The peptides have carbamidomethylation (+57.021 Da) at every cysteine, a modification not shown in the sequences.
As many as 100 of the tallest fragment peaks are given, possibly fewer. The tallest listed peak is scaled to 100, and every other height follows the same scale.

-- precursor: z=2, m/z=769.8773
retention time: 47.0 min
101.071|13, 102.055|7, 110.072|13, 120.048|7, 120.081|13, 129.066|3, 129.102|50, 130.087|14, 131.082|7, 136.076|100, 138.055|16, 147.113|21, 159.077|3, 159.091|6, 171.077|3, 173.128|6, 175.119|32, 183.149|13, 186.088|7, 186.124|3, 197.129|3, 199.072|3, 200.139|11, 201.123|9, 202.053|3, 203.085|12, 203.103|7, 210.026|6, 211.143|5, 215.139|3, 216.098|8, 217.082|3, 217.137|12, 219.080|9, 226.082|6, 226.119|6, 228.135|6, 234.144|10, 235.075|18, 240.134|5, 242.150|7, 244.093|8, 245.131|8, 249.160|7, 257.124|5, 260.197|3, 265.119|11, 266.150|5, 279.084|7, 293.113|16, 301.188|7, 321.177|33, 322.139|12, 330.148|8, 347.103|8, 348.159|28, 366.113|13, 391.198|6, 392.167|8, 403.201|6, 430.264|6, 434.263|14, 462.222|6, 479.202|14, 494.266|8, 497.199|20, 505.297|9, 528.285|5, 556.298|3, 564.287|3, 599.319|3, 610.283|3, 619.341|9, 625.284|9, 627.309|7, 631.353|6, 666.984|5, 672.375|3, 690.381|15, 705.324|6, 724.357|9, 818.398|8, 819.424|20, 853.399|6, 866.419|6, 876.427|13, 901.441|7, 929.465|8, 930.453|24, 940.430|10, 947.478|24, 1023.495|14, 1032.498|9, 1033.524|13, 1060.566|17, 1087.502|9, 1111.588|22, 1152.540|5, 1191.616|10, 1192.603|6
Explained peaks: 129.102 y1-H2O+; 321.177 y3+; 348.159 b3+; 947.478 y9+; 930.453 y9-NH3+; 147.113 y1+; 819.424 y8+; 1060.566 y10+; 690.381 y7+; 434.263 y4+; 130.087 y1-NH3+; 479.202 b4+; 366.113 int. SM[+15.9949]M; 101.071 imm Q; 1191.616 y11+; 234.144 y2+; 201.123 b2+; 619.341 y6+; 1087.502 b10-H2O+; 505.297 y5+; 929.465 y9-H2O+; 330.148 b3-H2O+; 392.167 int. M[+15.9949]MI; 102.055 imm E; 173.128 a2+; 257.124 int. ANA; 528.285 b5-CH4SO+; 672.375 y7-H2O+
Top candidate: LSM[+15.9949]MIQEANAISSK
Estimated probability: 90%
Formula: C63H111N17O23S2
Calculated mass: 1537.7480 Da
Precursor error: -5.2 ppm
Intensity explained: 38%
Protein's organism: Homo sapiens
Neutral mass: 1537.740 Da

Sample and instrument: Species of origin: Homo sapiens. Sample conditions: material: purified centrosomes; extract: centrosome fraction; method: nanoLC-MS/MS, Q Exactive. Digestion protease: trypsin. How were the ions fragmented? By HCD.